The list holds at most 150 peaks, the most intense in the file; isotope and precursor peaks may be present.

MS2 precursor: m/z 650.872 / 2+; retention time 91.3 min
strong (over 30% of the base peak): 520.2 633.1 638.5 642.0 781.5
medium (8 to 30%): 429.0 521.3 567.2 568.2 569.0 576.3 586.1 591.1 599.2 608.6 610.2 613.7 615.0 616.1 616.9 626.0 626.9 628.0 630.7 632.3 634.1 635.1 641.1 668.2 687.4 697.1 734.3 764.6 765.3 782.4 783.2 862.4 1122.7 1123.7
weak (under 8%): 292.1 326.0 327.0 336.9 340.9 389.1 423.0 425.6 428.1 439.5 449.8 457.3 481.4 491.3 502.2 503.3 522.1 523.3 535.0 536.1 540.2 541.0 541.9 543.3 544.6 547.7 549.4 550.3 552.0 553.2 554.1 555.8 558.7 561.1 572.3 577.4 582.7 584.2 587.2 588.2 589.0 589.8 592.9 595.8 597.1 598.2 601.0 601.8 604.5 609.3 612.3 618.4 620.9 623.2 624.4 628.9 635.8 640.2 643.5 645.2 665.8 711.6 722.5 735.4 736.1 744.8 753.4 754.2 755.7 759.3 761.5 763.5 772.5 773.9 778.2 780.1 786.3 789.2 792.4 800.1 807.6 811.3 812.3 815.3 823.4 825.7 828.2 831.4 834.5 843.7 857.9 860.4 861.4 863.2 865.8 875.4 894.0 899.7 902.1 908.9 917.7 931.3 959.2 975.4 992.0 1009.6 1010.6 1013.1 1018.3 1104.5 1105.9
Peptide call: LLVIQTLPMLC[Carbamidomethyl]
Est. probability: 0.99
Lower-ranked matches: none in contention
Modifications: carbamidomethylation on C11
Elemental formula: C59H105N13O15S2
Calculated monoisotopic mass: 1299.7295 Da
Share of listed intensity explained: 35%
Bonds covered: 6 of 10
Residues the ladder does not order: L1-I4, P8-M9
Peak annotations: y2+ = 292.1 | y4+ = 520.2 | y4+ isotope = 521.3 | b5-H2O+ = 549.4 | y5+ = 633.1 | y5+ isotope = 634.1 | precursor-H2O++ = 642.0 | y6+ = 734.3 | y6+ isotope = 735.4 | b7-H2O+ = 763.5 | b7-NH3+ = 764.6 | b7+ = 781.5 | b7+ isotope = 782.4 | y7+ = 862.4 | y7+ isotope = 863.2 | b9+ = 1009.6 | b9+ isotope = 1010.6 | b10+ = 1122.7 | b10+ isotope = 1123.7

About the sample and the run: Digestion of the proteins employed trypsin. The spectra were recorded with CID fragmentation. The fragment scans are low resolution (about ±0.5 m/z).